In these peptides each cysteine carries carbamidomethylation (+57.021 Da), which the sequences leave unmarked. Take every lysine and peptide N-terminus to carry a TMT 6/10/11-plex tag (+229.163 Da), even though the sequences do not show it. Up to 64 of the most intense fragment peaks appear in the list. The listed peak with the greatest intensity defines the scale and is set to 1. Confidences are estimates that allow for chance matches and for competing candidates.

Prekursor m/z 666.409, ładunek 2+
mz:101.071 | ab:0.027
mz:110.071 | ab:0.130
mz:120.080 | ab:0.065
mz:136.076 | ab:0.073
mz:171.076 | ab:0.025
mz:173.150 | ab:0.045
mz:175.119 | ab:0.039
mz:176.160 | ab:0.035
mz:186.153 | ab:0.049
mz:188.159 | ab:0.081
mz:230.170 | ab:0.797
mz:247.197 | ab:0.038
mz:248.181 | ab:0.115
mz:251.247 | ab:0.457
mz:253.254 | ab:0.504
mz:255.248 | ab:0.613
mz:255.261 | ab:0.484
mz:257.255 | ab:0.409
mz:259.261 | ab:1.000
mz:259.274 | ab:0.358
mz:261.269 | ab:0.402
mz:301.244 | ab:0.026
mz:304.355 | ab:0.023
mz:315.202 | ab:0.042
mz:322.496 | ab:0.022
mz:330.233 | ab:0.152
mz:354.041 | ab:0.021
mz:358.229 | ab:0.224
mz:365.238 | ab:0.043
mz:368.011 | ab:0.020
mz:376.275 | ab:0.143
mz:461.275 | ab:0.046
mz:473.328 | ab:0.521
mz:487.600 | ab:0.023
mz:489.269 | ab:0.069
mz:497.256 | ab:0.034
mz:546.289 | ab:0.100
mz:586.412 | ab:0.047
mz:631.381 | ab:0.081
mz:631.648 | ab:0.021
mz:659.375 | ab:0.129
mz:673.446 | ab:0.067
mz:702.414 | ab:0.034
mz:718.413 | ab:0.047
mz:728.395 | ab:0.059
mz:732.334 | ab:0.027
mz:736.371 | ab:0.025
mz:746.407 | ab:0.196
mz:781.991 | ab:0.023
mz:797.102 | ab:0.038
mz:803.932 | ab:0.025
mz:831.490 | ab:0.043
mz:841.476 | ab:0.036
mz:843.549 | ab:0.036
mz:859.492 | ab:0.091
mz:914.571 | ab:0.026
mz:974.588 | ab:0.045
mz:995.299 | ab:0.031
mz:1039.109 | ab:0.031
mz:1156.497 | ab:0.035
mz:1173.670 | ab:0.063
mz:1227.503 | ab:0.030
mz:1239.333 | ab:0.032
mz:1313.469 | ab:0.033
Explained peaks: 376.275 -> y1; 473.328 -> y2; 586.412 -> y3; 673.446 -> y4; 843.549 -> y6; 974.588 -> y7; 358.229 -> b1; 489.269 -> b2; 546.289 -> b3; 659.375 -> b4; 746.407 -> b5; 859.492 -> b6; 728.395 -> b5-18; 841.476 -> b6-18; 330.233 -> a1; 461.275 -> a2; 631.381 -> a4; 718.413 -> a5; 101.071 -> Q immonium; 230.170 -> intact tag
Best match: QMGLSLPK, 99%
PTMs: only the fixed ones | Explained intensity: 34% | Bond coverage: 7 of 7 | Neutral mass: 1330.803 Da | Cleavage: one end was not made by the enzyme | Order not shown by the fragments: none

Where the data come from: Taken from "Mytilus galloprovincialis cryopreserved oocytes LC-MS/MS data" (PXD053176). The specimen is from Mytilus galloprovincialis. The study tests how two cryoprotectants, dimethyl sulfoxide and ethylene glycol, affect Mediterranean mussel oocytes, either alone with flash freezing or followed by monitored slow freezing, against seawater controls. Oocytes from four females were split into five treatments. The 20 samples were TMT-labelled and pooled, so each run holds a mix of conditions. Recorded for this sample: material: oocytes; multiplexed conditions: seawater control, DMSO 1.5 M, ethylene glycol 1.5 M, each cryoprotectant with flash freezing or monitored slow freezing; fraction: 7. The proteins underwent trypsin digestion. The peptides were measured on LTQ Orbitrap Elite.